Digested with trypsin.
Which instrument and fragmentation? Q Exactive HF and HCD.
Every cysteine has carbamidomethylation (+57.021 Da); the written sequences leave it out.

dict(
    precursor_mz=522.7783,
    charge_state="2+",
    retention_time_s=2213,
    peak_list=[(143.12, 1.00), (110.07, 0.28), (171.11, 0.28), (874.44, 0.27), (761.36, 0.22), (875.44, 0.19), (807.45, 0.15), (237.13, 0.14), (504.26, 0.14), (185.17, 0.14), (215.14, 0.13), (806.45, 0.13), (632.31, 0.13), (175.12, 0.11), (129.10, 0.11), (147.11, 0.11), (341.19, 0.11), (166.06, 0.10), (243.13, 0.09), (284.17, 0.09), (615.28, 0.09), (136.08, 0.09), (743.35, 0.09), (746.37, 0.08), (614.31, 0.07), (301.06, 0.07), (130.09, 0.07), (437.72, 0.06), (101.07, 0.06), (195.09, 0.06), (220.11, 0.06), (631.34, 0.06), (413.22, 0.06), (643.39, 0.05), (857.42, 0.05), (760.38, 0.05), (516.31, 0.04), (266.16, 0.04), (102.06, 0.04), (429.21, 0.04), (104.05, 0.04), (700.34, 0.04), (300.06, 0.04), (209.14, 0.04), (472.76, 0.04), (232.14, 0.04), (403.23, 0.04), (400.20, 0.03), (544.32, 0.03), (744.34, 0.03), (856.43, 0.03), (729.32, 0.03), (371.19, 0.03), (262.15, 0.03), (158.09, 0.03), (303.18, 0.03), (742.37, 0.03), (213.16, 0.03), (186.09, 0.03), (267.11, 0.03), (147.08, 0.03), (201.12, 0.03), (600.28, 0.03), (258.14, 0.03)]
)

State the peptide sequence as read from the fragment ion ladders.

Precursor m/z 522.7783 at 2+ works out to 1043.542 Da neutral mass.

Start at 19.018 (water plus a proton) and follow the y series from the C-terminus:
y1 147.11: +128.09 = K
y2 284.17: +137.06 = H
y3 341.19: +57.02 = G
y4 504.26: +163.07 = Y
y5 632.31: +128.05 = Q
y6 761.36: +129.05 = E
y7 874.44: +113.08 = L/I
Intact peptide (MH+) less the final y ion: 170.11 = perhaps A + V, or G + L/I (order unknown)

So far the sequence reads (170.11 Da)LEQYGHK, with masses in place of the unread parts. Leu and Ile weigh the same, so both are written L.

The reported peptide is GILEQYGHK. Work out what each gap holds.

170.11: GI, 170.106 by calculation
Total: 1043.540 Da calculated, 1043.542 Da from the precursor.

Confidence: high, 99%
Ions assigned: 147.11 (y1), 284.17 (y2), 341.19 (y3), 504.26 (y4), 632.31 (y5), 761.36 (y6), 874.44 (y7), 437.72 (y7(2+)), 171.11 (b2), 129.10 (y1-H2O), 130.09 (y1-NH3), 266.16 (y2-H2O), 615.28 (y5-NH3), 743.35 (y6-H2O), 856.43 (y7-H2O), 857.42 (y7-NH3), 429.21 (y7-NH3(2+)), 143.12 (a2), 195.09 (GH internal), 215.14 (LE-CO internal), 243.13 (LE internal), 371.19 (LEQ internal), 101.07 (Q immonium), 102.06 (E immonium), 110.07 (H immonium), 136.08 (Y immonium)